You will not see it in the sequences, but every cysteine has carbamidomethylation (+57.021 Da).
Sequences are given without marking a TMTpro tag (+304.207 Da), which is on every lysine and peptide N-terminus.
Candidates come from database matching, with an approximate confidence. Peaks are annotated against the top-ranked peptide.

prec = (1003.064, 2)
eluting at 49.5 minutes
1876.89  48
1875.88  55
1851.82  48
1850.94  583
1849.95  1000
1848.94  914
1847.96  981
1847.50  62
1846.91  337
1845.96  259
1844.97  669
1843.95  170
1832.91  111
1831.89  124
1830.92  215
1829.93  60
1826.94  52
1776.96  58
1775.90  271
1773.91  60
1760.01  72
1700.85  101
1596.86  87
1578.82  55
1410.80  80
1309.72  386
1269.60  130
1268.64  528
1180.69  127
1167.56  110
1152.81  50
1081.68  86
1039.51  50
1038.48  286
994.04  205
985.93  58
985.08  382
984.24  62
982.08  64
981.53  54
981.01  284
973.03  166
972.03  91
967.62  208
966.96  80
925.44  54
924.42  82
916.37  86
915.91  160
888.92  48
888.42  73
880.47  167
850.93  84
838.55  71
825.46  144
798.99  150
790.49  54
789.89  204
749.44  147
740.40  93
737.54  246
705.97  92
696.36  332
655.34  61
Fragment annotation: 696.36 is y6 | 825.46 is y7 | 924.42 is y8 | 1038.48 is y9 | 1167.56 is y10 | 1268.64 is y11 | 737.54 is b1 | 838.55 is b2 | 967.62 is b3 | 1081.68 is b4 | 1180.69 is b5 | 1309.72 is b6 | 655.34 is b6²⁺ | 1410.80 is b7 | 705.97 is b7²⁺ | 749.44 is b8²⁺ | 1596.86 is b9 | 798.99 is b9²⁺ | 1760.01 is b10 | 880.47 is b10²⁺ | 1830.92 is b11 | 1578.82 is b9-H2O | 1152.81 is a5 | 994.04 is p-H2O²⁺ | 925.44 is y8+i | 1039.51 is y9+i | 1269.60 is y11+i | 1831.89 is b11+i
Sequence: KTENVETSVYAR [very high]
Share of listed intensity explained: 36%; Bond coverage: 11 of 11; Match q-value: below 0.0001; From protein: DNA-directed RNA polymerase subunit beta' (rpoC, A0A291QEE4); Position in protein: 907-918; Taxon: Streptomyces formicae; Neutral mass: 2004.113 Da; Order not shown by the fragments: none

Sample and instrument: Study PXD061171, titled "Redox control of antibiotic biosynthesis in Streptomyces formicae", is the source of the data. The sample comes from Streptomyces formicae. Sample conditions: material: whole-cell biomass; medium: SFM agar; time: 5 days growth. Proteolysis: trypsin. Acquisition: CID on Orbitrap Eclipse. Expect fragment mass errors of up to 0.5 m/z.